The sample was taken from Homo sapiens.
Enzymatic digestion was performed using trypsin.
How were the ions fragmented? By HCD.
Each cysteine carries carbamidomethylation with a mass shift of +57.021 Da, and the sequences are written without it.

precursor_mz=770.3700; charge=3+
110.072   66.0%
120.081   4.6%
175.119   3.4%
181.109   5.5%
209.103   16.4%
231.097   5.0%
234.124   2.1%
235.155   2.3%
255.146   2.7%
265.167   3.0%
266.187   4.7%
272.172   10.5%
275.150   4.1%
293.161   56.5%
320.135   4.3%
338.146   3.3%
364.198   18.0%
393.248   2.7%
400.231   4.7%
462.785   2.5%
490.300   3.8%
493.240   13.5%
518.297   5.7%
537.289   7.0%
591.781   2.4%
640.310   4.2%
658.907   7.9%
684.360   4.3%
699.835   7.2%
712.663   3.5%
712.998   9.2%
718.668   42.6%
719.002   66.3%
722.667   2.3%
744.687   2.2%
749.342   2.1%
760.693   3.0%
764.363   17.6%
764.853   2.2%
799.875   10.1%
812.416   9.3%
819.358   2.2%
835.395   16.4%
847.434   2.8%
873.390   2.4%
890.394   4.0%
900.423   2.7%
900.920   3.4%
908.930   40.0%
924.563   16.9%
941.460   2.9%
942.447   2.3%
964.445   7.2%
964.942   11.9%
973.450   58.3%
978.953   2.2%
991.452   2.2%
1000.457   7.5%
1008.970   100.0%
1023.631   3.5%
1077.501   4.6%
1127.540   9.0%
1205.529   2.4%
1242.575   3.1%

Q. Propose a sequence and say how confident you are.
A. (+42.01)-LHAEFAAERDWEQFHQPR [high]

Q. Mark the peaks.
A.
110.072  imm(H)
120.081  imm(F)
175.119  y1
181.109  int HA-CO
209.103  int HA
255.146  y2-NH3
265.167  a2
272.172  y2
275.150  b2-H2O
293.161  b2
320.135  int HAE-H2O
338.146  int HAE
364.198  b3
400.231  y3
493.240  b4
537.289  y4
591.781  b10(2+)
640.310  b5
684.360  y5
699.835  y10(2+)
718.668  y17(3+)
719.002  y17(3+)+i
749.342  b12(2+)
764.363  y11(2+)
799.875  y12(2+)
812.416  y6
835.395  y13(2+)
900.423  y14-NH3(2+)
900.920  y14-NH3(2+)+i
908.930  y14(2+)
941.460  y7
964.445  y15-H2O(2+)
964.942  y15-NH3(2+)
973.450  y15(2+)
1000.457  y16-NH3(2+)
1008.970  y16(2+)
1077.501  y17(2+)
1127.540  y8
1242.575  y9